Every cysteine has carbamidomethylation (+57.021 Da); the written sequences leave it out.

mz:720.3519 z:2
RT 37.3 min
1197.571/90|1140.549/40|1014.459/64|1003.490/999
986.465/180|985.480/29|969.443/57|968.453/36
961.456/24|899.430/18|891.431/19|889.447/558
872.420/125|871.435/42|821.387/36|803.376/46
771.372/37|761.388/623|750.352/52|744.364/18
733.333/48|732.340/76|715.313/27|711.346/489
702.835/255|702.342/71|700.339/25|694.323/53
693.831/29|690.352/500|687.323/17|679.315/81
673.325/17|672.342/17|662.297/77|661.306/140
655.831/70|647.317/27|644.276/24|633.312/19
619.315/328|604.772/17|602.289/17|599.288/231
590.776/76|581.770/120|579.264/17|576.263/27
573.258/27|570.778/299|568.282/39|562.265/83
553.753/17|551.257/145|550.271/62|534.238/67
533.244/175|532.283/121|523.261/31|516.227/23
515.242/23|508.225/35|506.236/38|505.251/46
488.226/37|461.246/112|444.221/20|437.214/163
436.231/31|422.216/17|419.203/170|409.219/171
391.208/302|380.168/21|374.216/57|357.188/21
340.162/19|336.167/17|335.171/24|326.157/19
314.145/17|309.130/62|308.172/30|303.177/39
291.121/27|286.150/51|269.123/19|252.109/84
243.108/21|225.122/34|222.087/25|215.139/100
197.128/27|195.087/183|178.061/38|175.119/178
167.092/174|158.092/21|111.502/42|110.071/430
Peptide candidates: {"ELGHNQAASASAQR": "99%"}
Mods: none
Monoisotopic mass: 1438.6913 Da
Share of listed intensity explained: 79%
Bond coverage: 13 of 13
Source protein: Nuclear mitotic apparatus protein 1 (Numa1, E9Q7G0)
Protein positions: 1173-1186
Measured neutral mass: 1438.689 Da
Residues the ladder does not order: none
Annotated peaks: 110.07: H immonium | 158.09: y1-NH3 | 167.09: int. GH-CO | 175.12: y1 | 195.09: int. GH | 215.14: a2 | 225.12: b2-H2O | 243.11: int. NQ | 252.11: int. HN | 286.15: y2-NH3 | 303.18: y2 | 308.17: int. LGH | 309.13: int. GHN | 314.15: int. NQA | 357.19: y3-NH3 | 374.22: y3 | 380.17: int. HNQ | 409.22: a4 | 419.20: b4-H2O | 422.22: int. LGHN | 437.21: b4 | 444.22: y4-NH3 | 461.25: y4 | 523.26: a5 | 532.28: y5 | 533.24: b5-H2O | 551.26: b5 | 562.27: y11-NH3(2+) | 570.78: y11(2+) | 590.78: y12-NH3(2+) | 599.29: y12(2+) | 602.29: y6-NH3 | 619.32: y6 | 647.32: y13-NH3(2+) | 655.83: y13(2+) | 661.31: b6-H2O | 672.34: y7-H2O | 673.33: y7-NH3 | 679.32: b6 | 690.35: y7 | 711.35: p-H2O(2+) | 732.34: b7-H2O | 744.36: y8-NH3 | 750.35: b7 | 761.39: y8 | 803.38: b8-H2O | 821.39: b8 | 871.44: y9-H2O | 872.42: y9-NH3 | 889.45: y9 | 961.46: b10-H2O | 985.48: y10-H2O | 986.47: y10-NH3 | 1003.49: y10 | 1140.55: y11 | 1197.57: y12

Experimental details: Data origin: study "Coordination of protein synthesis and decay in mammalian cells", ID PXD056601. The biological source of the sample is Mus musculus. Enzyme used for proteolysis: trypsin. Fragmentation was carried out by HCD, with Orbitrap Exploris 480 as the instrument.